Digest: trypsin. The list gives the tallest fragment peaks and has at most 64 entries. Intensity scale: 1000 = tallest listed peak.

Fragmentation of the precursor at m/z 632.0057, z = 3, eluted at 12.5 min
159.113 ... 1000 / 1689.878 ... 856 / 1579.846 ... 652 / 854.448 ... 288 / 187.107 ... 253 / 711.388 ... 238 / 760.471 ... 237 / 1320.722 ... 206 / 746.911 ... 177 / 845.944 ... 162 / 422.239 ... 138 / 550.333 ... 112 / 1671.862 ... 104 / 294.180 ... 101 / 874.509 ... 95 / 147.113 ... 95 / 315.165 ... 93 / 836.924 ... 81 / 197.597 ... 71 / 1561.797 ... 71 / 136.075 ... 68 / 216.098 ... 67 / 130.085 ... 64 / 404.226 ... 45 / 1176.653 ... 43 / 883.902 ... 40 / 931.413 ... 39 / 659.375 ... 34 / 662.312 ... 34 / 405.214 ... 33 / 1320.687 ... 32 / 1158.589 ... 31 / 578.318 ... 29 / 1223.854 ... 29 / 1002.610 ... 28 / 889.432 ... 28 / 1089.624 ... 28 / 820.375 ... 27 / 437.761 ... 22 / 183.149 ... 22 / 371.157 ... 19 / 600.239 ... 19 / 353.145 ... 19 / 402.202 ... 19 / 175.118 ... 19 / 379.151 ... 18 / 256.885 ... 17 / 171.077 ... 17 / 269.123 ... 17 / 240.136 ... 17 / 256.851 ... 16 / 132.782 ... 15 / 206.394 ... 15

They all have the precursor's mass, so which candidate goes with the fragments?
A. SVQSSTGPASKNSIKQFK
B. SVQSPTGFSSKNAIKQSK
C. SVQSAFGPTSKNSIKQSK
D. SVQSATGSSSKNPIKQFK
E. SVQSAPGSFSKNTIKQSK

Candidate D. How many b and y ions match? 10 for A, 7 for B, 8 for C, 18 for D and 8 for E.

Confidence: 99%
Interpreted peaks:
130.085: y1-NH3
147.113: y1
159.113: a2
187.107: b2
216.098: internal QS
294.180: y2
315.165: b3
402.202: b4
404.226: y3-H2O
405.214: y3-NH3
422.239: y3
437.761: y7^2
550.333: y4
711.388: y13^2
746.911: y14^2
760.471: y6
845.944: y16-NH3^2
854.448: y16^2
874.509: y7
1002.610: y8
1089.624: y9
1176.653: y10
1320.722: y12
1579.846: y15
1689.878: y16-H2O